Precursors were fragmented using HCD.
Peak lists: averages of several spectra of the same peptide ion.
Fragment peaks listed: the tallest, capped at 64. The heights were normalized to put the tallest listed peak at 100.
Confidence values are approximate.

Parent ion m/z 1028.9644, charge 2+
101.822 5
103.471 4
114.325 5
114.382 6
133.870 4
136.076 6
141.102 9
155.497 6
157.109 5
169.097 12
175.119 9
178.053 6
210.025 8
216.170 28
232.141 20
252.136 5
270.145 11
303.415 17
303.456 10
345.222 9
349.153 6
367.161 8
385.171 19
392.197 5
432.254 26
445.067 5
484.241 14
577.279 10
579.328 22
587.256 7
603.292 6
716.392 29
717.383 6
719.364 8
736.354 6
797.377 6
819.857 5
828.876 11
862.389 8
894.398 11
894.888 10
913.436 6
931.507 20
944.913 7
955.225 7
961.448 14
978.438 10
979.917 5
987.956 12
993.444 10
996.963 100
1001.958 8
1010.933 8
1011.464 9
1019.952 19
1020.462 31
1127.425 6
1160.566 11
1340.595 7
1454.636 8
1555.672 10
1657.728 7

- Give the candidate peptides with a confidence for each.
  APTMGEM[Oxidation]YNDSKHFSIGR
Match probability: 0.95

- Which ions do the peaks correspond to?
  175.119 is y1 | 232.141 is y2 | 345.222 is y3 | 432.254 is y4 | 579.328 is y5 | 716.392 is y6 | 931.507 is y8 | 1160.566 is y10 | 828.876 is y14^2 | 894.398 is y15^2 | 944.913 is y16^2 | 993.444 is y17^2 | 169.097 is b2 | 270.145 is b3 | 587.256 is b6 | 157.109 is y1-H2O | 819.857 is y14-H2O^2 | 862.389 is y15-CH4SO^2 | 961.448 is y17-CH4SO^2 | 252.136 is b3-H2O | 141.102 is a2 | 996.963 is p-CH4SO^2 | 1019.952 is p-H2O^2 | 1020.462 is p-NH3^2 | 136.076 is immonium Y | 894.888 is y15^2 13C

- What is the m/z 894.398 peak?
  For m/z 894.398, the assignment is y15^2: the last 15 residues (MGEMYNDSKHFSIGR), charge 2+.